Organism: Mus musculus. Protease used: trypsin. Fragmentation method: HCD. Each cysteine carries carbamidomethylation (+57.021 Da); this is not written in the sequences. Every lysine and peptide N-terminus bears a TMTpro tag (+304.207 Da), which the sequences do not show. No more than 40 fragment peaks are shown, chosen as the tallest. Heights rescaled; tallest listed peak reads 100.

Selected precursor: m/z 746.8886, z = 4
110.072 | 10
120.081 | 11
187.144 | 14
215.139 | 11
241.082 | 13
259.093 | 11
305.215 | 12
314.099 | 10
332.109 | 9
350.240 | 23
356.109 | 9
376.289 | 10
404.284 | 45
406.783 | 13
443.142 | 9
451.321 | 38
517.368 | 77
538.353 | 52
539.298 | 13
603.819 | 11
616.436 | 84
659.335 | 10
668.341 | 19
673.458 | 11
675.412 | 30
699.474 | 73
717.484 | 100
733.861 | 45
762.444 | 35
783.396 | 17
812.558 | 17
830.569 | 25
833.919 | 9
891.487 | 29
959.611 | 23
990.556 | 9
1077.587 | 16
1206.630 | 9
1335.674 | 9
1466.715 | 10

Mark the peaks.
110.072  immonium H
187.144  internal-TI-28
215.139  internal-TI
241.082  internal-EE-18
259.093  internal-EE
305.215  cleaved tag
314.099  internal-DDT-18
332.109  internal-DDT
376.289  a1
404.284  b1
451.321  y1
517.368  b2
538.353  y2
539.298  y7^2
603.819  y8^2
616.436  b3
659.335  y9-18^2
668.341  y9^2
675.412  y3
699.474  b4-18
717.484  b4
733.861  y10^2
762.444  y4
783.396  y11^2
812.558  b5-18
830.569  b5
833.919  y12^2
891.487  y5
959.611  b6
990.556  y6
1077.587  y7
1206.630  y8
1335.674  y9
1466.715  y10

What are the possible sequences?
VLVTIEEDDTVMEESVESHSK
Conf.: 0.99

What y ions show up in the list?
y1, y2, y3, y4, y5, y6, y7, y8, y9, y10, y11 and y12.

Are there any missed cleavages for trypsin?
Count: 0.

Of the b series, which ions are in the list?
b1, b2, b3, b4, b5 and b6.